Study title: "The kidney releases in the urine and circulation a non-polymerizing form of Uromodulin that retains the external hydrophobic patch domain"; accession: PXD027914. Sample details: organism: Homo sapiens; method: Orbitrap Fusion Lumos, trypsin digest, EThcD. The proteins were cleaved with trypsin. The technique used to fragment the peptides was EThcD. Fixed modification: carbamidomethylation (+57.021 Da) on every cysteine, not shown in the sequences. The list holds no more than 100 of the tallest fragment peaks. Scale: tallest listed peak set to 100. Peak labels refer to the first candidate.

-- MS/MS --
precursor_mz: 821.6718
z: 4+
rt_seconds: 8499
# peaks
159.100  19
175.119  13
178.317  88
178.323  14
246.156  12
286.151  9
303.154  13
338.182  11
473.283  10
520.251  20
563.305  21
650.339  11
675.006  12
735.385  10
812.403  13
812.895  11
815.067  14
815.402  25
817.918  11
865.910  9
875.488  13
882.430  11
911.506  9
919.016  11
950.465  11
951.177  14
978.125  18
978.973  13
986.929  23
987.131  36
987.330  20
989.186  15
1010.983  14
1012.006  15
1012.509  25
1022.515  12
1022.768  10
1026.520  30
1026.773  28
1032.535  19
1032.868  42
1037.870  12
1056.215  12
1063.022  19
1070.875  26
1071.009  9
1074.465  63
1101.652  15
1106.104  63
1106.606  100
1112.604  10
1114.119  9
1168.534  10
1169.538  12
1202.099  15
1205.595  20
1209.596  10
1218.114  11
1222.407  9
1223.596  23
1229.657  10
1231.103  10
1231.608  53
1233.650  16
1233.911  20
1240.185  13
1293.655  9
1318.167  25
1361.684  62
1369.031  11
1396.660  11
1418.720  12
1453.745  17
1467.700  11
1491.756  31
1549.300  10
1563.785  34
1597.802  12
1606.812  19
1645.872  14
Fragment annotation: 159.100 -> z1; 175.119 -> y1; 303.154 -> z3; 520.251 -> int(PVHDA); 563.305 -> z5; 650.339 -> z6; 875.488 -> z8; 919.016 -> y17 2+; 951.177 -> y27 3+; 1010.983 -> c20 2+; 1032.535 -> z29 3+; 1032.868 -> z29 3+ isotope; 1037.870 -> y29 3+; 1070.875 -> z30 3+; 1074.465 -> c10; 1101.652 -> z10; 1106.104 -> z21 2+; 1106.606 -> z21 2+ isotope; 1114.119 -> y21 2+; 1205.595 -> c23 2+; 1318.167 -> c25 2+; 1361.684 -> c26 2+; 1491.756 -> c28 2+; 1563.785 -> c30 2+
Proposed peptide: GDMEHYGIPGGPVHDATVVAYLLKPSLFSGR (0.90)
Theoretical neutral mass: 3282.6496 Da; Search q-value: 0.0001; Neutral mass: 3282.658 Da; Order taken from the database: M3-E4, H5-G10, G11-H14, D15-A20, K24-P25, L27-F28, S29-G30